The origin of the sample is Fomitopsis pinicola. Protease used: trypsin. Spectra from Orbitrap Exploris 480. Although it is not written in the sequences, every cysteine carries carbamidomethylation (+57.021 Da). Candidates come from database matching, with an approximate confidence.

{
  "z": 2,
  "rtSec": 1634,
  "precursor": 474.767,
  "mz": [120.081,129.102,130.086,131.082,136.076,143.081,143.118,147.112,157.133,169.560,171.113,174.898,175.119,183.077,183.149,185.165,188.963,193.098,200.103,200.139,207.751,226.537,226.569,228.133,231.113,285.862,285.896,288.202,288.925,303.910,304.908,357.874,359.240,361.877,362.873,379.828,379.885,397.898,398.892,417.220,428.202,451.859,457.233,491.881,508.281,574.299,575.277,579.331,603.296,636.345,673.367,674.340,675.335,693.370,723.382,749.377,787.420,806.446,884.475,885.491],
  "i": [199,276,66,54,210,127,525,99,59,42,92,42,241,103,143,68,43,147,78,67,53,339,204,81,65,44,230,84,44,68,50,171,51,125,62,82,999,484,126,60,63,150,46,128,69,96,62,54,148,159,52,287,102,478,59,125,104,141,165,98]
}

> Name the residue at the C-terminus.
Arginine [R].

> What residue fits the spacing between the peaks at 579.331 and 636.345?
The interval measures 57.014 and matches glycine (G), residue mass 57.021.

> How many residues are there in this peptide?
10 amino acid residues.

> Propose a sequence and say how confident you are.
AALGGAYVAR
Match confidence: 0.99

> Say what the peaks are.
[(136.08, "imm(Y)"), (143.08, "b2"), (175.12, "y1"), (508.28, "y4"), (579.33, "y5"), (636.35, "y6"), (693.37, "y7"), (806.45, "y8")]

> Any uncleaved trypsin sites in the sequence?
Missed sites: 0.

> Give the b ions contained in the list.
b2.

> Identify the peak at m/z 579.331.
The peak at m/z 579.331 is the ion y5, which here means the last 5 residues (AYVAR), charge 1+.

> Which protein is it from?
Actin-like ATPase domain-containing protein (DAEQUDRAFT_674843, A0A165N4L9, Daedalea quercina), residues 553 to 562 (shared; other genes: 1).